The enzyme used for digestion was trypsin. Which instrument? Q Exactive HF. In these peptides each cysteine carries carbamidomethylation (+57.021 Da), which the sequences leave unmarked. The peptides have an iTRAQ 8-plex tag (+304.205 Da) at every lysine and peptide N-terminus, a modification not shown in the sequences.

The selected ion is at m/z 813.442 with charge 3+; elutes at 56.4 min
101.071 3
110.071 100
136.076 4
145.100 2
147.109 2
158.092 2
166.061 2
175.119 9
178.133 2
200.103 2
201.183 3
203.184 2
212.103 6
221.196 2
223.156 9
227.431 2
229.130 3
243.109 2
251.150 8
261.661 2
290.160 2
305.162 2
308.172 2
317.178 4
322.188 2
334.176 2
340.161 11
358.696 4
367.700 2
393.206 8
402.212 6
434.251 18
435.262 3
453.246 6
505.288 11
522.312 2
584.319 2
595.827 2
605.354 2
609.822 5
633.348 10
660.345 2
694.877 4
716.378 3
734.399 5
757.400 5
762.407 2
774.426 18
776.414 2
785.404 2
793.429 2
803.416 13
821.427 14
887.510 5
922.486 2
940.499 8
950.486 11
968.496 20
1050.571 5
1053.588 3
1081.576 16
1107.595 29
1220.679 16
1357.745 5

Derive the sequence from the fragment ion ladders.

The 3+ precursor at m/z 813.442 corresponds to a neutral mass of 2437.304 Da.

y ladder from the C-terminus, baseline water + proton = 19.018:
y1 175.119: +156.101 = R
y2 322.188: +147.069 = F
y(n) 774.426: +452.238 = residues left unassigned
y(n) 887.510: +113.084 = L/I
y(n) 1050.571: +163.061 = Y
y(n) 1107.595: +57.024 = G
y(n) 1220.679: +113.084 = L/I
y(n) 1357.745: +137.066 = H
How far from the last y ion to MH+? 1080.57 = residues left unassigned

b ladder, read from the N-terminal end, beginning with a proton (1.007):
b1 434.251: +433.244 = E with the terminal +304.21
b2 505.288: +71.037 = A
b3 633.348: +128.060 = Q
b4 734.399: +101.051 = T
b5 821.427: +87.028 = S
b6 968.496: +147.069 = F
b7 1081.576: +113.080 = L/I

Together the steps give EAQTSFLHLGYL[gap 452.238]FR, with each open stretch written as its mass. L = Leu or Ile.

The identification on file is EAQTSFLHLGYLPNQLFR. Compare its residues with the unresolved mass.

PNQL accounts for the 452.238 gap (calc. 452.238).
The peptide's calculated mass is 2437.306 Da.

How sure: very strong, 99%
Peaks accounted for:
| m/z | ion |
|---|---|
| 110.071 | Imm-H |
| 1107.595 | y9+ |
| 968.496 | b6+ |
| 434.251 | b1+ |
| 774.426 | y6+ |
| 1081.576 | b7+ |
| 1220.679 | y10+ |
| 821.427 | b5+ |
| 803.416 | b5-H2O+ |
| 340.161 | internal-PNQ |
| 950.486 | b6-H2O+ |
| 505.288 | b2+ |
| 633.348 | b3+ |
| 223.156 | internal-LH-CO |
| 175.119 | y1+ |
| 940.499 | a6+ |
| 251.150 | internal-LH |
| 453.246 | internal-LPNQ |
| 212.103 | internal-PN |
| 1357.745 | y11+ |
| 757.400 | y6-NH3+ |
| 887.510 | y7+ |
| 734.399 | b4+ |
| 609.822 | b8++ |
| 1050.571 | y8+ |
| 136.076 | Imm-Y |
| 694.877 | b10++ |
| 1053.588 | a7+ |
| 716.378 | b4-H2O+ |
| 101.071 | Imm-Q |
| 334.176 | internal-LGY |
| 605.354 | a3+ |
| 776.414 | b11++ |
| 308.172 | internal-HLG |
| 305.162 | y2-NH3+ |
| 158.092 | y1-NH3+ |
| 200.103 | internal-AQ |
| 243.109 | internal-NQ |
| 660.345 | y5-NH3+ |
| 322.188 | y2+ |